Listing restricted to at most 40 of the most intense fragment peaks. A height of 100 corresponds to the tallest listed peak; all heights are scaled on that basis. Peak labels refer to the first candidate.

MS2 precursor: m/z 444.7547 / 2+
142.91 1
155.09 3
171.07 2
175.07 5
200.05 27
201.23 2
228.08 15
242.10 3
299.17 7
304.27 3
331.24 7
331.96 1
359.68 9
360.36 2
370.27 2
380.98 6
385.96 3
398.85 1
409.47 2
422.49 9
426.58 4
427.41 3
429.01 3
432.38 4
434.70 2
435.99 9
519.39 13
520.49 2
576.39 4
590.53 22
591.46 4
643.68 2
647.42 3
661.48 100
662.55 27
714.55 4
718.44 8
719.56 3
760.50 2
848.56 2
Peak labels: 175.07 (y1), 200.05 (a2), 228.08 (b2), 299.17 (b3), 304.27 (y2), 331.24 (y6(2+)), 370.27 (b4), 380.98 (y7(2+)), 432.38 (y3), 435.99 (precursor-H2O(2+)), 519.39 (y4), 520.49 (y4 M+1), 590.53 (y5), 591.46 (y5 M+1), 661.48 (y6), 662.55 (y6 M+1), 714.55 (b7), 760.50 (y7)
Proposed peptide: [Carbamidomethyl]-AVAASKER
Est. probability: 80%
Next best: -
Neutral mass: 887.495 Da

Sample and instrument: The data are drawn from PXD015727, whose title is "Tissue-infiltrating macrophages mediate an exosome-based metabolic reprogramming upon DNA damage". The material is from Mus musculus. Experimental condition: run type: fraction series; material: bone marrow-derived macrophage conditioned medium; medium: serum-free medium; time: 24 hours culture; extract: SDS-PAGE gel slices, in-gel trypsin digest. The sample was digested using trypsin. The mass spectrometer was LTQ Orbitrap. Fragments were measured at unit resolution, so match them within 0.5 m/z.